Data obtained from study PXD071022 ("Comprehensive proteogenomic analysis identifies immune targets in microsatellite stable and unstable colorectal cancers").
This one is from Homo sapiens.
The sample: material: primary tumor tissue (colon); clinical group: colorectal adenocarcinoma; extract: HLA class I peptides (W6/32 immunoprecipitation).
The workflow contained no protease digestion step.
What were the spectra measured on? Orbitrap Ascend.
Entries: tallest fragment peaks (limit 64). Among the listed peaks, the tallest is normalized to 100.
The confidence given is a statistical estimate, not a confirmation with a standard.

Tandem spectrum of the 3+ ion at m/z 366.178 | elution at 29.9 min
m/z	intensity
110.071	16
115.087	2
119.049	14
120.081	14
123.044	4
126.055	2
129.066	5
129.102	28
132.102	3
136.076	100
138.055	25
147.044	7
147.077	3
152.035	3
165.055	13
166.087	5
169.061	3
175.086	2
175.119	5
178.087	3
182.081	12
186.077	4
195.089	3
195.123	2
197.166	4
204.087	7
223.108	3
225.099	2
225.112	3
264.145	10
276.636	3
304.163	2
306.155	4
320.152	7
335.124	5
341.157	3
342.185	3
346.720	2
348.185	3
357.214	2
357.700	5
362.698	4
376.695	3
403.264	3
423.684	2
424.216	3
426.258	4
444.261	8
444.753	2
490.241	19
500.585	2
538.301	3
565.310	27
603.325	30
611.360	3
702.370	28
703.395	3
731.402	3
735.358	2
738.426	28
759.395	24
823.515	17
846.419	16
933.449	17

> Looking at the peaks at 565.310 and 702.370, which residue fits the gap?
The two peaks differ by 137.060; this matches histidine (H), residue mass 137.059.

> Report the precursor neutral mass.
Taking the proton mass 1.00728 off the m/z and then multiplying by 3 gives 1095.512 Da.

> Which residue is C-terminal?
It is tyrosine (Y).

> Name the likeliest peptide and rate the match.
1. YSSGHNRLY (99%)

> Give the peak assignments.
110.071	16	immonium H
115.087	2	?
119.049	14	?
120.081	14	?
123.044	4	?
126.055	2	?
129.066	5	?
129.102	28	?
132.102	3	?
136.076	100	immonium Y
138.055	25	?
147.044	7	?
147.077	3	?
152.035	3	?
165.055	13	?
166.087	5	?
169.061	3	?
175.086	2	?
175.119	5	?
178.087	3	?
182.081	12	y1
186.077	4	?
195.089	3	int GH
195.123	2	?
197.166	4	?
204.087	7	?
223.108	3	a2
225.099	2	?
225.112	3	?
264.145	10	?
276.636	3	?
304.163	2	?
306.155	4	?
320.152	7	?
335.124	5	?
341.157	3	?
342.185	3	?
346.720	2	?
348.185	3	?
357.214	2	?
357.700	5	?
362.698	4	?
376.695	3	?
403.264	3	?
423.684	2	?
424.216	3	?
426.258	4	?
444.261	8	?
444.753	2	?
490.241	19	?
500.585	2	?
538.301	3	?
565.310	27	y4
603.325	30	?
611.360	3	?
702.370	28	y5
703.395	3	?
731.402	3	?
735.358	2	?
738.426	28	?
759.395	24	y6
823.515	17	?
846.419	16	y7
933.449	17	y8

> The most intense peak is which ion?
The peak at m/z 136.076 is immonium Y: the immonium ion of tyrosine.

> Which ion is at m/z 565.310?
The ion y4 accounts for m/z 565.310: the last 4 residues (NRLY), charge 1+.

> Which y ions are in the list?
y1, y4, y5, y6, y7 and y8.